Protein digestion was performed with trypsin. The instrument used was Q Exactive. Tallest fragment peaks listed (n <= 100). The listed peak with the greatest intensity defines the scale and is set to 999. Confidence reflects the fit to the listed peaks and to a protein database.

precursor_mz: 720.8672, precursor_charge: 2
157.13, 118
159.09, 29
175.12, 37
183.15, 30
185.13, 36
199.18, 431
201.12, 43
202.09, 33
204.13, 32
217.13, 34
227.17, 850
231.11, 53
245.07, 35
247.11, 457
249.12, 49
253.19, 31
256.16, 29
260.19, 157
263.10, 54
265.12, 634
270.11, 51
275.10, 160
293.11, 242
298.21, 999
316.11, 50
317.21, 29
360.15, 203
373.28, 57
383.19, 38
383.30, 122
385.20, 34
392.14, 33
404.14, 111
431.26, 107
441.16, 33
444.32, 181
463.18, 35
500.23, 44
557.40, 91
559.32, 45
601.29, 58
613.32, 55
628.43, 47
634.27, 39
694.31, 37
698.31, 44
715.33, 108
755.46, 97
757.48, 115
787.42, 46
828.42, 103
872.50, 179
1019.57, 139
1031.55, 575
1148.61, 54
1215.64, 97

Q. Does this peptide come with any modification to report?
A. Modifications to report: none.

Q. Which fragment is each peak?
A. 260.19 = y2 +LK, 373.28 = y3 +L, 444.32 = y4 +A, 557.40 = y5 +I, 628.43 = y6 +A, 757.48 = y7 +E, 872.50 = y8 +D, 1019.57 = y9 +F, 1148.61 = y10 +E, 293.11 = b2 +EY, 275.10 = b2-H2O, 404.14 = b3-H2O, 265.12 = a2, 256.16 = internal AIA, 298.21 = internal IAL, 316.11 = internal DEA, 385.20 = internal EAIA, 392.14 = internal EFD

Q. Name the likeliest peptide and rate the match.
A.
  EYEFDEAIALLK [confident]

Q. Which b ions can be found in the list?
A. b2.

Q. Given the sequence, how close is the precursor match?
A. Since the calculated m/z is 720.8665, the error works out to +1.0 ppm.